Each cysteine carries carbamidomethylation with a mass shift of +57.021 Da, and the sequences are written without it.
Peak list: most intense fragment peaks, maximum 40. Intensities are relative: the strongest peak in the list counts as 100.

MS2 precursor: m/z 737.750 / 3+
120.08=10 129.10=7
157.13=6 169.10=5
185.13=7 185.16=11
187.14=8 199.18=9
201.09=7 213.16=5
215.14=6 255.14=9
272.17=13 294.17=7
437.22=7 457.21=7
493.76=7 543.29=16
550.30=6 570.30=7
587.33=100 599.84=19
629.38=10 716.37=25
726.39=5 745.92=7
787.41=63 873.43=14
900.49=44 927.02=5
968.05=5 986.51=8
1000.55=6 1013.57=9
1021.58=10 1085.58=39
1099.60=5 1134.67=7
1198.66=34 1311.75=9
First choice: VLM(ox)LRPPFDLILAEPAFPR
ID confidence: 99%
Runners-up: none
Formula: C105H167N25O25S | Explained intensity: 82% | Bonds covered: 9 of 18 | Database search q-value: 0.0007 | Order not fixed by the main ion series: V1-L2, M3-R5, P6-D9, P15-F17, P18-R19
What each peak is: 120.08 imm F | 157.13 internal-LA-28 | 169.10 internal-PA | 185.13 internal-LA | 185.16 a2 | 201.09 internal-AE | 213.16 b2 | 255.14 y2-17 | 272.17 y2 | 294.17 y5^2 | 457.21 internal-PPFD | 543.29 b9^2 | 570.30 y5-17 | 587.33 y5 | 599.84 b10^2 | 629.38 b5 | 716.37 y6 | 787.41 y7 | 900.49 y8 | 1013.57 y9 | 1021.58 b9-64 | 1085.58 b9 | 1134.67 b10-64 | 1198.66 b10 | 1311.75 b11

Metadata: Protease: trypsin. Spectra were acquired on Orbitrap Fusion.